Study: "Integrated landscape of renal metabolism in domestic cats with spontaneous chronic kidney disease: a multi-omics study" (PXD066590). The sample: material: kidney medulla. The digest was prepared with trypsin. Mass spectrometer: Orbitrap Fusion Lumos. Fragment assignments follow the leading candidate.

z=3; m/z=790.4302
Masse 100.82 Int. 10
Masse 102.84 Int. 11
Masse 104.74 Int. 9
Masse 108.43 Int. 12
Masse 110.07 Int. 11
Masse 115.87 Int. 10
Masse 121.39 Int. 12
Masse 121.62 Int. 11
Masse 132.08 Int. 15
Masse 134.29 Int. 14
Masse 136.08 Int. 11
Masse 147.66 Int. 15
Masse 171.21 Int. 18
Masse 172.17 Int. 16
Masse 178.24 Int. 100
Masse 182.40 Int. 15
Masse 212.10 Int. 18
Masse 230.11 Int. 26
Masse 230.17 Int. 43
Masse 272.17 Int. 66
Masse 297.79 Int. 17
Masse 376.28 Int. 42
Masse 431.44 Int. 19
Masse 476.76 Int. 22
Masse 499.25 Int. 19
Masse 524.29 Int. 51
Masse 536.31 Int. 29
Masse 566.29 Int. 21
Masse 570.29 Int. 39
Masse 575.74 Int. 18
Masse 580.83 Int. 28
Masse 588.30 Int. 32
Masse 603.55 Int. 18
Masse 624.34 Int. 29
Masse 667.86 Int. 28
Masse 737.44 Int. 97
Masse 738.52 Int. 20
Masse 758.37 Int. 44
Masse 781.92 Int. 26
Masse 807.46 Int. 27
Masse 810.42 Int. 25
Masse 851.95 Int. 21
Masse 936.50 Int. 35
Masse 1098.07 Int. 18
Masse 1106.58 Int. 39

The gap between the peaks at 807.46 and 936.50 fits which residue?
Taking the difference yields 129.04, in agreement with glutamate (E), residue mass 129.04.

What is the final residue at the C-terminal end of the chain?
That is lysine (K).

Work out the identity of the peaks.
y1 = 376.28; y2 = 536.31; y5 = 807.46; y6 = 936.50; b5^2 = 524.29; b6^2 = 580.83; b7^2 = 624.34; b8^2 = 667.86; b10^2 = 781.92; b11^2 = 810.42; b12-18^2 = 851.95; intact tag = 230.17

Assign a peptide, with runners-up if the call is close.
[TMT6plex]-K[TMT6plex]GNC[Carbamidomethyl]EISSVEGTLC[Carbamidomethyl]K[TMT6plex] 99%